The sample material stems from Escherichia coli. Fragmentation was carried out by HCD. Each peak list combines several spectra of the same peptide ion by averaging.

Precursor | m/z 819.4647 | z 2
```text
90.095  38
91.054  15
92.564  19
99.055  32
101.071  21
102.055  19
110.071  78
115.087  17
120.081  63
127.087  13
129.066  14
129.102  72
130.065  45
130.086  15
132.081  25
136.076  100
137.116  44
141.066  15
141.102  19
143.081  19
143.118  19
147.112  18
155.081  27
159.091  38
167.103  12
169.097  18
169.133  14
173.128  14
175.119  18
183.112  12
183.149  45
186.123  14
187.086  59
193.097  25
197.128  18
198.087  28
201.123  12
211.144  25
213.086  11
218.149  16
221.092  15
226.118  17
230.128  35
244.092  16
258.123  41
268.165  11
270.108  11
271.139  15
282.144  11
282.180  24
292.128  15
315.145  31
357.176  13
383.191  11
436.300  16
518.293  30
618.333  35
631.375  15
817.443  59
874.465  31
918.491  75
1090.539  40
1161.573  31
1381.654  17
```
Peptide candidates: {"AAVN[Deamidated]GPIAQALIGKDAK": "90%"}
Mods: deamidation on N4
Chemical formula: C72H124N20O23
Monoisotopic mass: 1636.9148 Da
Matched intensity: 14%
Protein's organism: Escherichia coli
Residues whose order the peaks leave open: V3-N4, G5-L11, G13-D15
What each peak is:
```text
90.095  38 ?
91.054  15 ?
92.564  19 ?
99.055  32 ?
101.071  21 Imm-Q
102.055  19 ?
110.071  78 ?
115.087  17 a2+
120.081  63 ?
127.087  13 ?
129.066  14 ?
129.102  72 y1-H2O+
130.065  45 ?
130.086  15 y1-NH3+
132.081  25 ?
136.076  100 ?
137.116  44 ?
141.066  15 ?
141.102  19 ?
143.081  19 b2+
143.118  19 ?
147.112  18 y1+
155.081  27 ?
159.091  38 ?
167.103  12 ?
169.097  18 ?
169.133  14 ?
173.128  14 ?
175.119  18 ?
183.112  12 ?
183.149  45 ?
186.123  14 ?
187.086  59 ?
193.097  25 ?
197.128  18 ?
198.087  28 ?
201.123  12 y2-NH3+
211.144  25 ?
213.086  11 ?
218.149  16 y2+
221.092  15 ?
226.118  17 ?
230.128  35 ?
244.092  16 ?
258.123  41 ?
268.165  11 ?
270.108  11 ?
271.139  15 ?
282.144  11 ?
282.180  24 ?
292.128  15 ?
315.145  31 ?
357.176  13 b4+
383.191  11 ?
436.300  16 ?
518.293  30 y5+
618.333  35 ?
631.375  15 y6+
817.443  59 ?
874.465  31 ?
918.491  75 ?
1090.539  40 ?
1161.573  31 ?
1381.654  17 ?
```